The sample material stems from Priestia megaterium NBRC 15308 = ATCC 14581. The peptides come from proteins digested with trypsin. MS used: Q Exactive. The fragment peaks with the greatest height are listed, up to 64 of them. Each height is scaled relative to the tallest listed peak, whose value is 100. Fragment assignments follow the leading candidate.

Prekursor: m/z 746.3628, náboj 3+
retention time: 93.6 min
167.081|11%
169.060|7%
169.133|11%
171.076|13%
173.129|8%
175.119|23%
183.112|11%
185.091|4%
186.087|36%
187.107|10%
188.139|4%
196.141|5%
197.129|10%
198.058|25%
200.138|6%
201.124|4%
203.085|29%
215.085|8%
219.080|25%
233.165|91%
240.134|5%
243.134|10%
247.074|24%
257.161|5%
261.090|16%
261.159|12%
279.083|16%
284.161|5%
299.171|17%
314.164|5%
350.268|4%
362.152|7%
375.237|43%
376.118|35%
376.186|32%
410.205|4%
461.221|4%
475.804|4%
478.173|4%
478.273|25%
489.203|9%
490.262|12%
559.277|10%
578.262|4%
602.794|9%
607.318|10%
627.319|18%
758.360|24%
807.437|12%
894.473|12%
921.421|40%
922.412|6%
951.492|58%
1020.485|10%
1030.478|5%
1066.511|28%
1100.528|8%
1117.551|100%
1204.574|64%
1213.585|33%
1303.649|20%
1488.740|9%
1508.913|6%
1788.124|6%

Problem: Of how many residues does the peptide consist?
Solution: Residue count: 19.

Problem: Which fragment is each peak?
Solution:
  175.119 y1
  375.237 y3
  490.262 y4
  627.319 y5
  314.164 y5²⁺
  758.360 y6
  921.421 y7
  461.221 y7²⁺
  1020.485 y8
  1117.551 y9
  559.277 y9²⁺
  1204.574 y10
  602.794 y10²⁺
  1303.649 y11
  1488.740 y13
  261.159 b2
  376.186 b3
  1100.528 y9-NH3
  233.165 a2
  167.081 internal SP-H2O
  169.133 internal PV-CO
  173.129 internal LS-CO
  183.112 internal LS-H2O
  185.091 internal SP
  186.087 internal GQ
  187.107 internal VS
  197.129 internal PV
  201.124 internal LS
  219.080 internal DM-CO
  243.134 internal EI
  247.074 internal DM
  261.090 internal ME
  284.161 internal VSP
  299.171 internal IGQ
  376.118 internal DME
  489.203 internal IDME

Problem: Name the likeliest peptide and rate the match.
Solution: FIDMEIGQVSPVYMHDLSR [high]
Further peaks fit a co-eluting peptide: M(+15.99)MFDGSSIEGFVR (2+, m/z 746.33): b2 279.083, y4 478.273, y5 607.318, y7 807.437, y8 894.473, y9 951.492, y10 1066.511, y11 1213.585